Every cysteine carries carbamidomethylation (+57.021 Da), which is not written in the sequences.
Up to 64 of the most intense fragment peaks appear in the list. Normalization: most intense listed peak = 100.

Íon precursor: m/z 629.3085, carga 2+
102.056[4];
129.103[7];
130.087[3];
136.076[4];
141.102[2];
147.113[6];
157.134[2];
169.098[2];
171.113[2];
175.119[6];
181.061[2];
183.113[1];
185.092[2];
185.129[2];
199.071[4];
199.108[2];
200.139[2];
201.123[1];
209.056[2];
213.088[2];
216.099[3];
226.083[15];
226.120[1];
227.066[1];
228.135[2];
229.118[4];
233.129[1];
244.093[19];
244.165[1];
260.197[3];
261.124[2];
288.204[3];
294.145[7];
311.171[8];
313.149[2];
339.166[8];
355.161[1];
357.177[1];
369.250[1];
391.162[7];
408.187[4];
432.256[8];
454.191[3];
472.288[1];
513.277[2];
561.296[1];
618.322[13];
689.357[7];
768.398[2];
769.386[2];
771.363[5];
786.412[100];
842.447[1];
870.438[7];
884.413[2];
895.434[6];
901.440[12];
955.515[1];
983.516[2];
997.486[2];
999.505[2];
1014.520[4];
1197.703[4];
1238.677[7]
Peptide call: ENLDPAGESGIR (99%)
Formula: C51H84N16O21
Calculated monoisotopic mass: 1256.5997 Da
Matched intensity: 69%
Cleavages seen: 9 of 11
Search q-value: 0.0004
Protein: Thioredoxin domain-containing protein (SMACR_05911, A0A8S9A200)
Residues: 113-124
Assigned peaks: 786.412 (y8) | 244.093 (b2) | 226.083 (b2-18) | 618.322 (y6) | 901.440 (y9) | 339.166 (b3-18) | 432.256 (y4) | 689.357 (y7) | 175.119 (y1) | 229.118 (int(LD)) | 1014.520 (y10) | 102.056 (a1) | 454.191 (b4-18) | 216.099 (a2) | 288.204 (y2) | 169.098 (int(PA)) | 213.088 (int(DP)) | 228.135 (int(NL)) | 171.113 (int(GI)) | 141.102 (int(PA-28)) | 185.092 (int(DP-28)) | 884.413 (y9-17) | 997.486 (y10-17) | 768.398 (y8-18) | 200.139 (int(NL-28)) | 769.386 (y8-17) | 561.296 (y5) | 357.177 (b3) | 201.123 (int(LD-28)) | 355.161 (int(PAGE)) | 227.066 (b2-17) | 226.120 (int(PAG))

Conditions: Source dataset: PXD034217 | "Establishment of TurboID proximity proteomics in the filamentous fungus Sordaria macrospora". The biological source of the sample is Sordaria macrospora. Recorded for this sample: material: mycelium; medium: Sordaria Westergaard's medium with 50 nM biotin and 40 mg/L arginine; time: 4 days growth; treatment: biotin boost 10 µM, 30 min; extract: biotin affinity purification (Strep-Tactin). The digestion used trypsin. Instrument: Q Exactive HF. Charge deconvolution was applied to those fragments whose charge was readable.